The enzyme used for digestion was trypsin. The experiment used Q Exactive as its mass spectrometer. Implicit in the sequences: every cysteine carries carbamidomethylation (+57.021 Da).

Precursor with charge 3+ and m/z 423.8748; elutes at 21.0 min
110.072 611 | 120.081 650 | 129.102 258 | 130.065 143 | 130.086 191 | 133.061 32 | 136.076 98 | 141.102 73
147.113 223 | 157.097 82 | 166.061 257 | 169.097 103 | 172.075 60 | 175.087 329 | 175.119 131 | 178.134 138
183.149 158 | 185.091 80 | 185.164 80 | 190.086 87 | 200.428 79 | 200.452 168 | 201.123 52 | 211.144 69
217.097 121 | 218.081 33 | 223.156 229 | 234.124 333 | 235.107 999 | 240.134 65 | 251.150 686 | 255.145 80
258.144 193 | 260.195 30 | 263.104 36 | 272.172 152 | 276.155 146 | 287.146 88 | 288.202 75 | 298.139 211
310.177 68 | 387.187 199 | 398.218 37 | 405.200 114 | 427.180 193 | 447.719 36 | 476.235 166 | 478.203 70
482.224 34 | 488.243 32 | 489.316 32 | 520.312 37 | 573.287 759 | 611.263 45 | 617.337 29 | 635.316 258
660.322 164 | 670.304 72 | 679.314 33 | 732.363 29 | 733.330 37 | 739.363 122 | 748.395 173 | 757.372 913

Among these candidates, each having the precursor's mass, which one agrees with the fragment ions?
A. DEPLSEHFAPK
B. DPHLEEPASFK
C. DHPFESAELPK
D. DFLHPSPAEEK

DFLHPSPAEEK, candidate D. Ion types: b and y; matched: 2 for A, 1 for B, 1 for C and 10 for D.

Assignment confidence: 99%
Fragment matches: {"235.11": "a2", "757.37": "y7", "573.29": "y5", "251.15": "internal-LH", "120.08": "imm F", "110.07": "imm H", "129.10": "y1-H2O", "223.16": "internal-LH-CO", "147.11": "y1", "298.14": "internal-PAE", "387.19": "y3-H2O", "258.14": "y2-H2O", "427.18": "internal-PAEE", "130.09": "y1-NH3", "476.24": "y4", "660.32": "y6", "276.16": "y2", "739.36": "y7-H2O", "405.20": "y3", "169.10": "internal-PA", "287.15": "y5^2", "157.10": "internal-PS-CO", "185.09": "internal-PS", "141.10": "internal-PA-CO", "611.26": "internal-PSPAEE", "398.22": "internal-FLH", "447.72": "y8^2", "263.10": "b2", "482.22": "internal-PSPAE", "679.31": "b6-H2O"}